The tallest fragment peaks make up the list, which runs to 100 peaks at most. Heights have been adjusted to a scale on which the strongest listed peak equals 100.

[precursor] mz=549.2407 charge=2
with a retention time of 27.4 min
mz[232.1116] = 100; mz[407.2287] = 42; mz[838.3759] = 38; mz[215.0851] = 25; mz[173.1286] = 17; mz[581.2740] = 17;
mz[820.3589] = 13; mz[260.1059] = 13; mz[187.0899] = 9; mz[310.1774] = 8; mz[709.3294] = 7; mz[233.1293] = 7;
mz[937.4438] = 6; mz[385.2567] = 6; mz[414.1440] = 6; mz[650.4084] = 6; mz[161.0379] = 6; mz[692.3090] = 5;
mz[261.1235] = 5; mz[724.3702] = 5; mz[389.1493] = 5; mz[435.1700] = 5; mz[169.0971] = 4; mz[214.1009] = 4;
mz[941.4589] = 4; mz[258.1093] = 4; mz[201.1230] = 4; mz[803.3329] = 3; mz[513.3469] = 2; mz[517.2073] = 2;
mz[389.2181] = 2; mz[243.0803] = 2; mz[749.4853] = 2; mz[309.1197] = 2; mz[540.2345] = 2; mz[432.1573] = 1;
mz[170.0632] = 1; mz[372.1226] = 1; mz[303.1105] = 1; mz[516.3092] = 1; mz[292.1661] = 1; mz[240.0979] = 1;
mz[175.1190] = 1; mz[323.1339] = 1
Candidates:
1. C(cam)VEQC(pam)PYK [90%]
Mods: carbamidomethylation on C1 and propionamide on C5
Calculated mass: 1096.4682 Da
Share of listed intensity explained: 73%
Bonds covered: 6 of 7
Precursor neutral mass: 1096.467 Da
Order not shown by the fragments: Y7-K8
Marked peaks: [(232.1116, "a2"), (407.2287, "y3"), (838.3759, "y6"), (581.2740, "y4"), (820.3589, "y6-18"), (260.1059, "b2"), (310.1774, "y2"), (709.3294, "y5"), (233.1293, "int. PY-28"), (937.4438, "y7"), (414.1440, "int. EQC(pam)-18"), (692.3090, "y5-17"), (261.1235, "int. PY"), (389.1493, "b3"), (435.1700, "int. C(pam)PY"), (258.1093, "int. EQ"), (517.2073, "b4"), (389.2181, "y3-18"), (540.2345, "precursor-18(2+)"), (432.1573, "int. EQC(pam)"), (303.1105, "int. QC(pam)"), (292.1661, "y2-18"), (240.0979, "int. EQ-18")]

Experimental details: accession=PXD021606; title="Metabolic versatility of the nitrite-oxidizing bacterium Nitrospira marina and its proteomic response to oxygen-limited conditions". The sample was taken from Nitrospira marina Nb-295. The sample: strain: Nb-295; material: cells. Enzyme used for proteolysis: trypsin. The data come from Q Exactive.